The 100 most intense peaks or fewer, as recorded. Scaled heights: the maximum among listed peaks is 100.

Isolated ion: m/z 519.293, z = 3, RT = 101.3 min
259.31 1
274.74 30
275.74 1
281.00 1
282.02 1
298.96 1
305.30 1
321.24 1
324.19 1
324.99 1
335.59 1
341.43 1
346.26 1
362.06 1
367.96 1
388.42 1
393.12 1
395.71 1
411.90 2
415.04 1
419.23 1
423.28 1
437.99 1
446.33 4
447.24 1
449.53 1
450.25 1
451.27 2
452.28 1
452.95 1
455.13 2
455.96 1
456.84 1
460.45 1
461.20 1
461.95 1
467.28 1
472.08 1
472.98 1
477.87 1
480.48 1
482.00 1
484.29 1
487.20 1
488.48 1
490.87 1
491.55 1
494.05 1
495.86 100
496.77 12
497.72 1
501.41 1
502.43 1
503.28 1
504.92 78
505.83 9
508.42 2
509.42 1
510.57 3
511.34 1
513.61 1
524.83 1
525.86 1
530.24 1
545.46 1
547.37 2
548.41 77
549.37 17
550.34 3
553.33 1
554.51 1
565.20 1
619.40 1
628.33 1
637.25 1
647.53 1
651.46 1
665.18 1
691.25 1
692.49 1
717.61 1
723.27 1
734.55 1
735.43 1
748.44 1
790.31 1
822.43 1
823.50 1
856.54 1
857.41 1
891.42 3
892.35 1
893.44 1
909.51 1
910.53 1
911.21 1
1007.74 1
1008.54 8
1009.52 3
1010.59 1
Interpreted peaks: 451.27 (y1) | 548.41 (y2) | 274.74 (y2++) | 455.13 (b6++) | 1008.54 (b7) | 504.92 (b7++) | 891.42 (b6-H2O) | 446.33 (b6-H2O++) | 495.86 (b7-H2O++) | 452.28 (y1 isotope) | 549.37 (y2 isotope) | 892.35 (b6-H2O isotope) | 1009.52 (b7 isotope)
Top hit: [TMTpro]-GDMDVSVPK[TMTpro]
Reliability: very likely
Next best: none
Calculated monoisotopic mass: 1554.8573 Da
Matched intensity: 83%
Backbone bonds with an ion: 3 of 8
Taxon: Homo sapiens
Residues whose order the peaks leave open: G1-S6

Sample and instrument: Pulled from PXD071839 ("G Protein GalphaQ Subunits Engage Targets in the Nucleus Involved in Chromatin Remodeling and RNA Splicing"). This one is from Homo sapiens. Sample details: strain: HEK293A; material: cells; extract: streptavidin pulldown of biotinylated proteins; multiplexed conditions: Galphaq(Q209L)-TurboID, Galphaq(wild type)-TurboID, TurboID-CaaX control. Proteins were proteolysed with trypsin. These are CID spectra acquired on Orbitrap Fusion. Low-resolution MS/MS; allow 0.5 m/z on fragment masses.